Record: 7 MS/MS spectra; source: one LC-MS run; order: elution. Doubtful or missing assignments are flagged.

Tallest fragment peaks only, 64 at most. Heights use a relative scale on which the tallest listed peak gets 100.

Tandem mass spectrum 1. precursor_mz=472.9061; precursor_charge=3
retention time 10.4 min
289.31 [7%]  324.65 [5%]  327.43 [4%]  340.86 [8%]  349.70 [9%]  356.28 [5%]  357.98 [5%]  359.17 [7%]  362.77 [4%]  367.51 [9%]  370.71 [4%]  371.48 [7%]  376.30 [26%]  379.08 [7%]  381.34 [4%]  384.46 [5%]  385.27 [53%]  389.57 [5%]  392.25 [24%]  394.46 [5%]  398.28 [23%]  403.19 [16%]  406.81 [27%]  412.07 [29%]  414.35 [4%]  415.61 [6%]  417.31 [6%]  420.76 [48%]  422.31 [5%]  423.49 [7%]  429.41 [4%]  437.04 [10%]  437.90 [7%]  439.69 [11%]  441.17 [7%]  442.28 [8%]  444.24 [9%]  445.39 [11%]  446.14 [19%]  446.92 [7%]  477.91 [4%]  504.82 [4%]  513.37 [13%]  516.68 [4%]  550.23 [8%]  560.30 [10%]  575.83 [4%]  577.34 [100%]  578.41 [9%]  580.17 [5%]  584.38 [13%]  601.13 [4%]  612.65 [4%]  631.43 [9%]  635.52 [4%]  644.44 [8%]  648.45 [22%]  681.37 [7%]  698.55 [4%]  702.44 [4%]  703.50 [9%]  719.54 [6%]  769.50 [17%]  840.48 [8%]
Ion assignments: [(349.70, "b6^2"), (376.30, "b7-18^2"), (385.27, "b7^2"), (392.25, "y4"), (417.31, "y9^2"), (420.76, "b8^2"), (477.91, "b9^2"), (513.37, "b10^2"), (560.30, "y6-17"), (577.34, "y6"), (578.41, "y6 iso1"), (584.38, "b5"), (648.45, "y7"), (681.37, "b6-17"), (698.55, "b6"), (769.50, "b7"), (840.48, "b8")]
Peptide call: DKET(-h2o)KNAANASASK 0.35; or D(-h2o)KETKNAANASASK 0.25; or DKE(-h2o)TKNAANASASK 0.20
The site of the modification is ambiguous.

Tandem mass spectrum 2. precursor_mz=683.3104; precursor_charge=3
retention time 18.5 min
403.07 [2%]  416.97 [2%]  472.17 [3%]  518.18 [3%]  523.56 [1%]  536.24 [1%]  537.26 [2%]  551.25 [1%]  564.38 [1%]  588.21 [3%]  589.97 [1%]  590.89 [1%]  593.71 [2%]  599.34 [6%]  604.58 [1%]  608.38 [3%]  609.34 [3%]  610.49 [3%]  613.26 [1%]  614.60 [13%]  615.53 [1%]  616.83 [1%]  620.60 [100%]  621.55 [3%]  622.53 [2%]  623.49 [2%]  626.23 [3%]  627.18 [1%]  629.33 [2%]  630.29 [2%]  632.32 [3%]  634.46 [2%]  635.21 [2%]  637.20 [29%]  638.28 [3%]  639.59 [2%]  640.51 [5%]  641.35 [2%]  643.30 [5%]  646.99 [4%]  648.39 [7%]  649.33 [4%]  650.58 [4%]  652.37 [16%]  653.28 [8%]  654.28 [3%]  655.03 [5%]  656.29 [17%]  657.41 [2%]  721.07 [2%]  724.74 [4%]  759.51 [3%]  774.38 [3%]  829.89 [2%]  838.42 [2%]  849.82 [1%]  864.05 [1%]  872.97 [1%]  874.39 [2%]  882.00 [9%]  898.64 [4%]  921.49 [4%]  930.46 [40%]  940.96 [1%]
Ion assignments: [(518.18, "b5"), (643.30, "y12^2")]
Peptide call: SYLGPGSTSPLDNSNNPN(deam)GR 0.20; or SYLGPGSTSPLDNSN(deam)NPNGR 0.05; or SYLGPGSTSPLDNSNN(deam)PNGR 0.05
The site of the modification is ambiguous.

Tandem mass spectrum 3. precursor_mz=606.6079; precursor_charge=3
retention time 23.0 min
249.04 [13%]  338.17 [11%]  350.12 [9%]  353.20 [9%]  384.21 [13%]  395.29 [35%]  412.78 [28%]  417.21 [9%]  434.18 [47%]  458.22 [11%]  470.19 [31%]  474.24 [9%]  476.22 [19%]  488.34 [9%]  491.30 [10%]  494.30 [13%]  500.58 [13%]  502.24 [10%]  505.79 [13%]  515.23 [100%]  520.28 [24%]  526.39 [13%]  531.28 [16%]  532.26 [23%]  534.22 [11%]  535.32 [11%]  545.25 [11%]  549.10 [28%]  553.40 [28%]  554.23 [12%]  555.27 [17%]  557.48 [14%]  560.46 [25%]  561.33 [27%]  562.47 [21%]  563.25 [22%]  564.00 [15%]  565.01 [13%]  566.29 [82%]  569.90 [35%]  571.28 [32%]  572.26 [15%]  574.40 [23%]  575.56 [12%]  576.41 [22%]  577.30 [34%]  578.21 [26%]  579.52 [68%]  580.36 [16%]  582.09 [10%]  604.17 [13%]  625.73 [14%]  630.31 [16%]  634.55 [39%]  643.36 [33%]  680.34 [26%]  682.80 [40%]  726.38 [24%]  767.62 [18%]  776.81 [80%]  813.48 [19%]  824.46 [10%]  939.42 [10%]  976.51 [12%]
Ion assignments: [(350.12, "b3-17"), (470.19, "y8^2"), (505.79, "y9^2"), (515.23, "y4"), (526.39, "b11^2"), (630.31, "y5"), (643.36, "b13-18^2"), (682.80, "y13^2"), (726.38, "y14^2"), (776.81, "y15^2"), (824.46, "y7"), (939.42, "y8")]
Peptide call: QHTSGLPSAN(deam)GHDPQDR 0.99
Calculated mass: 1816.8089 Da | Share of listed intensity explained: 26% | Residues whose order the peaks leave open: Q1-H2, G5-S8, P14-R17

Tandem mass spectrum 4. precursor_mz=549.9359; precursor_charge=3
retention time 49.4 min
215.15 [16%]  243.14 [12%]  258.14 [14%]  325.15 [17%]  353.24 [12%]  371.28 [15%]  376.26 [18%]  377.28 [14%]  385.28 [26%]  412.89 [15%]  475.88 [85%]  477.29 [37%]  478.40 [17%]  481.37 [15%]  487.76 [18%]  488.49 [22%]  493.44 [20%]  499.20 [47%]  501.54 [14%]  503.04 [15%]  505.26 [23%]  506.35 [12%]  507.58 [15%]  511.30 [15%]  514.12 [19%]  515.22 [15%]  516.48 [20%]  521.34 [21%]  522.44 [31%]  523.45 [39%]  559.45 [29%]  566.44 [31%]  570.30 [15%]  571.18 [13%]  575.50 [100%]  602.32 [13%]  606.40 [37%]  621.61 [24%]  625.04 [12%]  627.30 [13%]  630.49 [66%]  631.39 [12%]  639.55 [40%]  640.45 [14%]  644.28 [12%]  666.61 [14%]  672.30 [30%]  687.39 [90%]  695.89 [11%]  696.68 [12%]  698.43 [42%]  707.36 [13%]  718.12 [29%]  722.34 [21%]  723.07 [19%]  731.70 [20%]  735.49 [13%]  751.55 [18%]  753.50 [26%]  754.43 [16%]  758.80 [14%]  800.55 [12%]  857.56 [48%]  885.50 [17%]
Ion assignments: [(258.14, "b3"), (353.24, "b4-18"), (371.28, "b4"), (376.26, "y4"), (475.88, "y9^2"), (477.29, "y5"), (499.20, "b5"), (511.30, "y10^2"), (570.30, "b6"), (575.50, "y12^2"), (606.40, "y6"), (627.30, "b7"), (639.55, "y13^2"), (695.89, "y14^2"), (698.43, "b8"), (731.70, "y15^2"), (751.55, "b16^2"), (753.50, "y7"), (754.43, "y7 iso1")]
Peptide call: ADALQAGAS(-h2o)QFETSAAK 0.85
Calculated mass: 1646.7900 Da | Share of listed intensity explained: 37% | Residues whose order the peaks leave open: A1-D2, S9-Q10, S14-A16

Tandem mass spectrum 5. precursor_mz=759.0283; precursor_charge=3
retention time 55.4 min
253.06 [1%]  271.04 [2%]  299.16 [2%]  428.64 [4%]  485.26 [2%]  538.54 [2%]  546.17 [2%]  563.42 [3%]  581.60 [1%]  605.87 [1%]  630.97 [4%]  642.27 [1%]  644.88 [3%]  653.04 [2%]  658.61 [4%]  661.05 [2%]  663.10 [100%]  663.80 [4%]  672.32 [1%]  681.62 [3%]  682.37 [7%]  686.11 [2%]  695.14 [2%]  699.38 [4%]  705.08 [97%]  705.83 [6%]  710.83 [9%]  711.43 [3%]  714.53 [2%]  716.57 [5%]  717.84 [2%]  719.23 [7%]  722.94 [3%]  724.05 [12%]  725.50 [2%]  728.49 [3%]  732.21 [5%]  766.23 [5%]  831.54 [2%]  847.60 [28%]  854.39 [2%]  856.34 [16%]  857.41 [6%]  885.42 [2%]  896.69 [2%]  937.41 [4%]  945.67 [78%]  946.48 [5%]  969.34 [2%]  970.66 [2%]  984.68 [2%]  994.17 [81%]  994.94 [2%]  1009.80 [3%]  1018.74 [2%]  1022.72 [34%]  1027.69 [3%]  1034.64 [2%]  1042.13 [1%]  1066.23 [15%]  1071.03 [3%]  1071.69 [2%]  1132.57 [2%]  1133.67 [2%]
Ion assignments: [(271.04, "b4-18"), (485.26, "y8^2"), (663.10, "y17^3"), (710.83, "b14^2"), (716.57, "y12^2"), (847.60, "y14^2"), (856.34, "y7"), (857.41, "y7 iso1"), (945.67, "y16^2"), (969.34, "y8"), (994.17, "y17^2"), (1022.72, "y18^2"), (1066.23, "y19^2"), (1132.57, "y9"), (1133.67, "y9 iso1")]
Peptide call: GSSGPPVYVDLAYIPNH(cam)C(cam)SGK 0.70

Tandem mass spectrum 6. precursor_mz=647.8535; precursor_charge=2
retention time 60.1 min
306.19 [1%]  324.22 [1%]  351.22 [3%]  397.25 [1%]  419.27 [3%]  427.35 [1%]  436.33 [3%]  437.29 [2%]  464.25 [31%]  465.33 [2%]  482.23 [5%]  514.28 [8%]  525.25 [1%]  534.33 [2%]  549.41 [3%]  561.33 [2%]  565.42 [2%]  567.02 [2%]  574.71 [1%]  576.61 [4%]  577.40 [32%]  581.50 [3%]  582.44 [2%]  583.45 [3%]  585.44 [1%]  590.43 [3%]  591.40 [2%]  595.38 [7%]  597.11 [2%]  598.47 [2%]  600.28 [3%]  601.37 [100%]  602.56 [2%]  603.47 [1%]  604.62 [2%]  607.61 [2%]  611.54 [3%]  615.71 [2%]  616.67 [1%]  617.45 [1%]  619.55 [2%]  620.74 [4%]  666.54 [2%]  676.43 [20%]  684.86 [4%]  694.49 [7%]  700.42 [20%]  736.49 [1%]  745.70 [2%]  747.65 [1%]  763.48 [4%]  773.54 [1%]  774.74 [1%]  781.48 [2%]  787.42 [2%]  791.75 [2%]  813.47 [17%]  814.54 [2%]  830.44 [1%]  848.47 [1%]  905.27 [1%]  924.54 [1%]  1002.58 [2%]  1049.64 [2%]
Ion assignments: [(351.22, "y3"), (464.25, "b4-18"), (482.23, "b4"), (514.28, "y4"), (577.40, "b5-18"), (595.38, "b5"), (601.37, "y5"), (602.56, "y5 iso1"), (676.43, "b6-18"), (694.49, "b6"), (700.42, "y6"), (763.48, "b7-18"), (781.48, "b7"), (813.47, "y7"), (814.54, "y7 iso1")]
Peptide call: EKLE(-h2o)LVSYFGK 0.75; or E(-h2o)KLELVSYFGK 0.10
The site of the modification is ambiguous.

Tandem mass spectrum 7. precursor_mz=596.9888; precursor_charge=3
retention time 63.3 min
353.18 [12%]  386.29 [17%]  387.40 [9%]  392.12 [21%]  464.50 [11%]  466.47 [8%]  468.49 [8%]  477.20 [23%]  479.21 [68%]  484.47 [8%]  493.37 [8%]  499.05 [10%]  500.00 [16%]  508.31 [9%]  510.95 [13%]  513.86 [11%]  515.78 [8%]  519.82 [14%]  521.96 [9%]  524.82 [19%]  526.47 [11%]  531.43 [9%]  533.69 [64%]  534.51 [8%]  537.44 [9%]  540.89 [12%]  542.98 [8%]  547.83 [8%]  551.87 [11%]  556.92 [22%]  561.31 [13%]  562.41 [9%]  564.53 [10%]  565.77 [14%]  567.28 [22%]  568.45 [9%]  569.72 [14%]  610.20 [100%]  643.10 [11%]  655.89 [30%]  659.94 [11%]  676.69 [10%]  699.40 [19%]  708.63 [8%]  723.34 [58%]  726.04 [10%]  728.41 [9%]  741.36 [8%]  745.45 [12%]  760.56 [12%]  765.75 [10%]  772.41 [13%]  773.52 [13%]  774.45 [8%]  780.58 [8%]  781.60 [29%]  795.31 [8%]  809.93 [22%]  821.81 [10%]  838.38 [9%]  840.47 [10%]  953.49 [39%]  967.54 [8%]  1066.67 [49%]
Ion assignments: [(392.12, "y3"), (477.20, "b9^2"), (479.21, "y4"), (515.78, "y9-18^2"), (524.82, "y9^2 or b10-18^2"), (533.69, "b10^2"), (610.20, "y5"), (655.89, "b12^2"), (699.40, "b13^2"), (723.34, "y6"), (726.04, "b14-18^2"), (741.36, "b7"), (809.93, "y14^2"), (821.81, "b15^2"), (840.47, "b8"), (953.49, "b9"), (1066.67, "b10")]
Peptide call: VATDPKEVLLLMSAC(pam)K 0.65

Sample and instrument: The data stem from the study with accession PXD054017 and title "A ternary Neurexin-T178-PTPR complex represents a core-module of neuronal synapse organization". The study covers Mus musculus and Rattus norvegicus. Multi-epitope affinity purifications with many antibodies against synaptic proteins, using solubilized mouse brain membranes, were analysed by label-free MS to map trans-synaptic protein networks; IgG and target-knockout APs serve as negative controls. Knockdown of the tetraspanin T178B in cultured neurons tested its role in the Neurexin-T178-PTPR core module. Recorded for this sample: material: brain membrane fraction; treatment: affinity purification with anti-CAC1A; method: Orbitrap Elite, CID top10. Proteolysis was carried out with trypsin. Fragmentation type: CID. Fragment masses are of low resolution, good to about 0.5 m/z.